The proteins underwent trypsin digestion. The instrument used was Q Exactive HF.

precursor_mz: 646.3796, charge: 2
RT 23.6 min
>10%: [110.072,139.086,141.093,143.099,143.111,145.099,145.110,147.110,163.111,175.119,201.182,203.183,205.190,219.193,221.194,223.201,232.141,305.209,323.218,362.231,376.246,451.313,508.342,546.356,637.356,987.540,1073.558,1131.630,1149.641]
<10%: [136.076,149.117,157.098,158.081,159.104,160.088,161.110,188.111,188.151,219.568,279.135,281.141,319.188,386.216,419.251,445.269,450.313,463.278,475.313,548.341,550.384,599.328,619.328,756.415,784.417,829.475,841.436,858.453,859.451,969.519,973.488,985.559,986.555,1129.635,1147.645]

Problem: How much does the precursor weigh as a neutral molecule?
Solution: 1290.745 Da, i.e. (m/z − 1.00728) × 2.

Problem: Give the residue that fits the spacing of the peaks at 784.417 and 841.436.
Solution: The gap comes to 57.019. The residue that fits is glycine (G), residue mass 57.021.

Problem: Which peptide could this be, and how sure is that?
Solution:
  (+304.21)-GTSSFGK(+304.21) (0.99)

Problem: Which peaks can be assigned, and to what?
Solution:
* 451.313 = y1 +K(+304.21)
* 508.342 = y2 +G
* 829.475 = y5 +SSF
* 362.231 = b1 +(+304.21)-G
* 463.278 = b2 +T
* 637.356 = b4 +SS
* 784.417 = b5 +F
* 841.436 = b6 +G
* 445.269 = b2-H2O
* 619.328 = b4-H2O

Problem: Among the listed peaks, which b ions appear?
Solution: b1, b2, b4, b5 and b6.

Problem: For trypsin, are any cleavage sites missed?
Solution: Zero.